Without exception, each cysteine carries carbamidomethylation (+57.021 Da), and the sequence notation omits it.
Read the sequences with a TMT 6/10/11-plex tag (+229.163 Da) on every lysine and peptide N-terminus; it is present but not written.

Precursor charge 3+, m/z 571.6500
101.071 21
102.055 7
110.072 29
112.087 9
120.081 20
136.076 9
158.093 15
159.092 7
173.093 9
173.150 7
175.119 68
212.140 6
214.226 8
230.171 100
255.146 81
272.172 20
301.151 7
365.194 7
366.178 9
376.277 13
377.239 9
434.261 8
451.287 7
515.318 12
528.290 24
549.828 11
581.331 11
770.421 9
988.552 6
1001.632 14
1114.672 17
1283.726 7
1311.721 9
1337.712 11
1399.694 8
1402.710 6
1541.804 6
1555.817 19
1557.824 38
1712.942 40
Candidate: FGFEENKIDR
Confidence: fairly confident, 90%
PTMs: only the fixed ones | Chemical formula: C72[13C]8H123N17[15N]2O22 | Monoisotopic mass: 1711.9299 Da | Matched intensity: 40% | Bonds covered: 4 of 9 | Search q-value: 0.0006 | Source protein: Meiotic nuclear division protein 1 homolog (MND1, Q9BWT6) | Residues: 184-193
Identified fragments:
m/z 175.119: y1
m/z 377.239: b1
m/z 434.261: b2
m/z 581.331: b3
m/z 158.093: y1-NH3
m/z 1712.942: parent
m/z 102.055: immonium E
m/z 112.087: immonium R-NH3
m/z 120.081: immonium F
m/z 230.171: intact tag

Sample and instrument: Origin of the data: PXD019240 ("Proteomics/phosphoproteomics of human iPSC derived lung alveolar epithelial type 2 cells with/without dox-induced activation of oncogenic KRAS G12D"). Organism(s): Homo sapiens. Experimental condition: strain: iPSC line with NKX2-1 GFP and SFTPC tdTomato reporters; material: iPSC-derived alveolar epithelial type 2 cells; genotype: doxycycline-inducible KRAS G12D in AAVS1; extract: whole proteome; tmt mix: doxycycline vs vehicle. For digestion, trypsin was used. Mass spectrometer used: Q Exactive HF-X. Charge deconvolution was applied to those fragments whose charge was readable.